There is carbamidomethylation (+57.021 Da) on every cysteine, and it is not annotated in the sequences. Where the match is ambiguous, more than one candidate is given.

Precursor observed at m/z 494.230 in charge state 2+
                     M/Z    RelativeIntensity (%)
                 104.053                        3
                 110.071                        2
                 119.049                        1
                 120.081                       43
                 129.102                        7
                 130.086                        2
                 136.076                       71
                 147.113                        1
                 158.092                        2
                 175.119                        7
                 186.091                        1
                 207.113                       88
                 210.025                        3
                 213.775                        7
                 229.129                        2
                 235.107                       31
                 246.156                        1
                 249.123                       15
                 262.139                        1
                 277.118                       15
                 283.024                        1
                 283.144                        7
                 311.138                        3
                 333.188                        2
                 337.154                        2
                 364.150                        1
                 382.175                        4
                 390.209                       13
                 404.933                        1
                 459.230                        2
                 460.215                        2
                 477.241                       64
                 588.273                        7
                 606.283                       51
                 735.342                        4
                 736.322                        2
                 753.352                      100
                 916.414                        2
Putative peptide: AYFESGSAR - high
Mods: none
Elemental formula: C43H62N12O15
Monoisotopic mass: 986.4458 Da
Intensity explained: 94%
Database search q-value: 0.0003
Protein: Allophycocyanin subunit beta-18 (apcF, P74551)
Location: 29-37
Neutral mass: 986.445 Da
Residues whose order the peaks leave open: none
Fragment assignments:
imm(F)	120.081
imm(Y)	136.076
y1-NH3	158.092
y1	175.119
a2	207.113
y2-NH3	229.129
b2	235.107
y2	246.156
int(FE-CO)	249.123
int(FE)	277.118
int(YF-CO)	283.144
int(YF)	311.138
y3	333.188
int(FES)	364.150
b3	382.175
y4	390.209
y5-H2O	459.230
y5-NH3	460.215
y5	477.241
y6-H2O	588.273
y6	606.283
y7-H2O	735.342
y7-NH3	736.322
y7	753.352
y8	916.414

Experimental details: The sample under study is from Synechocystis sp. PCC 6803. High-density culture, rhamnose induction 24 h, bead lysis, DDM solubilisation, anti-FLAG M2 co-IP, FLAG peptide elution; Lys-C/trypsin digestion, StageTip cleanup; EASY-nLC 1200 C18 36 min gradient, Q Exactive HF DDA top7 HCD. Conditions of this sample: strain: PCC 6803; material: cells; genotype: wild type with plasmid pVZ322S expressing Slr1079-3xFLAG; treatment: bait: Slr1079-3xFLAG; time: 24 h after rhamnose induction; medium: CD medium (high-density cultivation); extract: anti-FLAG co-immunoprecipitation eluate. Digestion was done with trypsin. Measured on Q Exactive HF. The software merged each recognised isotope cluster into one peak at charge 1.